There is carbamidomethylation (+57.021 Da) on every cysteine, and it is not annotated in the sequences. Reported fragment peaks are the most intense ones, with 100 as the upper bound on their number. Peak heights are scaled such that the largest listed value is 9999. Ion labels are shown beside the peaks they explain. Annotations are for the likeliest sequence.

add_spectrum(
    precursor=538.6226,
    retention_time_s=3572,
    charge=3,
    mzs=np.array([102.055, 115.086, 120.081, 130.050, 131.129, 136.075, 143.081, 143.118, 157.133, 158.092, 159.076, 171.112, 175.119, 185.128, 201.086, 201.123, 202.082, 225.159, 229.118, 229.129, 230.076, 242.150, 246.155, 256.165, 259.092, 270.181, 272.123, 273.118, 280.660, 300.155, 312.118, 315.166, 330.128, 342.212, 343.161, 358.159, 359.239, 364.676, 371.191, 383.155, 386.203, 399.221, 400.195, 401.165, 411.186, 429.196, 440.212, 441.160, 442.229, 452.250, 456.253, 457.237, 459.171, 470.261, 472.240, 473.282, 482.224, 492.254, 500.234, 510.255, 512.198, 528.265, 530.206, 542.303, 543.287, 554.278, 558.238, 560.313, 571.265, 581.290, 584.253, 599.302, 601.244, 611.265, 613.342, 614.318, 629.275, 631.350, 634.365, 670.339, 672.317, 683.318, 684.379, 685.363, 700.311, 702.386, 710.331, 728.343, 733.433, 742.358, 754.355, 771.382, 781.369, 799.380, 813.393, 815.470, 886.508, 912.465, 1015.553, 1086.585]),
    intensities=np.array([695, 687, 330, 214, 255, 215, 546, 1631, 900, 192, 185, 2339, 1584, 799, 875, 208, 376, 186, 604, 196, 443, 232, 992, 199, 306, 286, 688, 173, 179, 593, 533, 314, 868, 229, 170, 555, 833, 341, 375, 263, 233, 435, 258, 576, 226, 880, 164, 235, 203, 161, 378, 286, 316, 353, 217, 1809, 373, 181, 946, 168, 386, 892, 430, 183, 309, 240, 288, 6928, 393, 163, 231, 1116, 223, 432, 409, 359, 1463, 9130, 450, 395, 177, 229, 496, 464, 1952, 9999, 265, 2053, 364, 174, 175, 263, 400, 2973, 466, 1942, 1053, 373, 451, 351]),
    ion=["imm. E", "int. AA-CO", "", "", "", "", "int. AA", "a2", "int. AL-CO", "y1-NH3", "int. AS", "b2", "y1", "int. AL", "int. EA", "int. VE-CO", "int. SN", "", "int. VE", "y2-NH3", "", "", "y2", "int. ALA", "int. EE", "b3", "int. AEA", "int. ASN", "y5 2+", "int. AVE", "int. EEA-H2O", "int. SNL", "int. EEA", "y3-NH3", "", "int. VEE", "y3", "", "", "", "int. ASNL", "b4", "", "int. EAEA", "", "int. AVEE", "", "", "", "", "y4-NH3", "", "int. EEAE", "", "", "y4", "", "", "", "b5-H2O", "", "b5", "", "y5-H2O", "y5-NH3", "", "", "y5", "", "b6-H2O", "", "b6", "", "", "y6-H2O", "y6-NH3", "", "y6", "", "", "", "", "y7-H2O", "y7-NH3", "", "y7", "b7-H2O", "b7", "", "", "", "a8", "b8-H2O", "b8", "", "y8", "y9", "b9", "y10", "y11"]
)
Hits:
#1 VAVEEAEALAASNLAR (very high)
Modified residues: none
Molecular formula: C68H116N20O25
Calculated monoisotopic mass: 1612.8420 Da
Precursor error: +2.4 ppm
Matched intensity: 81%
Cleavages seen: 14 of 15
Measured neutral mass: 1612.846 Da

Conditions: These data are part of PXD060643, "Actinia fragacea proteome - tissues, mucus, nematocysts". Taxonomy: Actinia fragacea. Sample details: material: nematocysts; extract: SDT buffer protein extract, trypsin digest. The digesting enzyme was trypsin. Note that the instrument was Q Exactive HF.